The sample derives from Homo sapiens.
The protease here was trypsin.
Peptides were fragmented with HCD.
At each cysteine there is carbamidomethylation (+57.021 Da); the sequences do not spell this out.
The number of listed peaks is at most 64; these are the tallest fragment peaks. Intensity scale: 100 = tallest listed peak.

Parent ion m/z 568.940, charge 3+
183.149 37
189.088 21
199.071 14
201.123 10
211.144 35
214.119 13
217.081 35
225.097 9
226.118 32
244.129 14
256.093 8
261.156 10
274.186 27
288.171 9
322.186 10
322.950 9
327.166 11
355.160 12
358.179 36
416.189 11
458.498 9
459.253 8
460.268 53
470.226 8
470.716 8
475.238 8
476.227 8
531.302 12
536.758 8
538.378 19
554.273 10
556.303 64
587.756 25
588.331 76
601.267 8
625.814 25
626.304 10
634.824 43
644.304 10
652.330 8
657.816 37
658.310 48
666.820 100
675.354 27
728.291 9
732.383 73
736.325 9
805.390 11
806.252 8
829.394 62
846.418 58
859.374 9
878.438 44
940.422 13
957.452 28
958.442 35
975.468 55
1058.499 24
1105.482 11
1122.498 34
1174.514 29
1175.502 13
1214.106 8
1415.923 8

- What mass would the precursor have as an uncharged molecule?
  A neutral mass of 1703.798 Da follows from (m/z − 1.00728) × 3.

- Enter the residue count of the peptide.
  It has 16 residues.

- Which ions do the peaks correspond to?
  [(666.820, "y12^2"), (588.331, "y5"), (732.383, "y7"), (829.394, "y8-NH3"), (846.418, "y8"), (975.468, "y9"), (460.268, "y3"), (658.310, "y12-NH3^2"), (634.824, "y12-CH4SO^2"), (657.816, "y12-H2O^2"), (183.149, "internal PL-CO"), (358.179, "y7-NH3^2"), (217.081, "internal SE"), (958.442, "y9-NH3"), (211.144, "internal PL"), (1122.498, "y10"), (226.118, "b3-H2O"), (1174.514, "b12"), (957.452, "y9-H2O"), (274.186, "y2"), (675.354, "y6"), (1058.499, "y10-CH4SO"), (189.088, "internal SE-CO"), (244.129, "b3"), (199.071, "internal SE-H2O"), (531.302, "y4"), (355.160, "b4-H2O"), (1105.482, "y10-NH3"), (859.374, "b8"), (470.226, "b5"), (601.267, "internal PLM[Oxidation]EN")]

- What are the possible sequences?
  GVSEPLM[Oxidation]ENGSGAWVR (confidence 99%)

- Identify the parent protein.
  Lysosomal alpha-mannosidase (MAN2B1, O00754), residues 824 to 839.